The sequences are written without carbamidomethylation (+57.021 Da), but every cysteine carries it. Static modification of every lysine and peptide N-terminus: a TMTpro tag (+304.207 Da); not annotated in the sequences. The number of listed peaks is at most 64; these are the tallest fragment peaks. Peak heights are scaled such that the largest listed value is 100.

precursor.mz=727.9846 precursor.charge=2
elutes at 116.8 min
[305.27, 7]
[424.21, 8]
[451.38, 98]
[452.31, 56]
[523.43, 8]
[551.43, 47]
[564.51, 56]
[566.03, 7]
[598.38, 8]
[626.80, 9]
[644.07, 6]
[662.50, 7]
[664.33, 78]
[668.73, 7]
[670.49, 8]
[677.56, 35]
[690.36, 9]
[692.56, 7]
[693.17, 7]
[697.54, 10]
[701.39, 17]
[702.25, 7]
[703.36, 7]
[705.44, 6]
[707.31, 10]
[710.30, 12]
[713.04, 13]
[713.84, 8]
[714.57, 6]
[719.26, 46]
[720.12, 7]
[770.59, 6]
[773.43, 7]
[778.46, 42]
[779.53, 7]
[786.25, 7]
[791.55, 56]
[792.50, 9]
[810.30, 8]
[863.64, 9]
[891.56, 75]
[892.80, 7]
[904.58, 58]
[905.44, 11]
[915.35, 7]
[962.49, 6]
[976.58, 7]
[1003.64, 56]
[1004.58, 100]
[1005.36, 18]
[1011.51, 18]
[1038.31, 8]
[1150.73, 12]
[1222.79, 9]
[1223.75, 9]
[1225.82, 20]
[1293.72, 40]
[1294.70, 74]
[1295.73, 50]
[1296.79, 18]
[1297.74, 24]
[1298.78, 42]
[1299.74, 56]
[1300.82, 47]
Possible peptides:
- FVLNLIK (99%)
Modified residues: only the fixed ones
Elemental formula: C58[13C]14H121N11[15N]4O15
Precursor mass error: +2.0 ppm
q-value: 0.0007
Protein match: Ribosome biogenesis protein BRX1 homolog (Brix1, Q9DCA5)
Protein's organism: Mus musculus
Neutral mass: 1453.955 Da
What each peak is: 1004.58 is b(6) | 451.38 is y(1) | 664.33 is b(3) | 891.56 is b(5) | 904.58 is y(5) | 791.55 is y(4) | 564.51 is y(2) | 1003.64 is y(6) | 551.43 is b(2) | 719.26 is p-H2O 2+ | 778.46 is b(4) | 677.56 is y(3) | 905.44 is y(5) M+1 | 863.64 is a(5) | 792.50 is y(4) M+1 | 424.21 is a(1) | 523.43 is a(2) | 779.53 is b(4) M+1 | 976.58 is a(6) | 773.43 is y(4)-H2O

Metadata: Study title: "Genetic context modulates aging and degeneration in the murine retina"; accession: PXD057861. The sample comes from Mus musculus. The sample: material: retina; mixed conditions: nine mouse strains at 4, 12 and 18 months, both sexes, plus pooled carrier channel. The peptides come from proteins digested with trypsin. Fragment spectra were generated by CID and measured on Orbitrap Eclipse. MS2 resolution: low (0.5 m/z tolerance).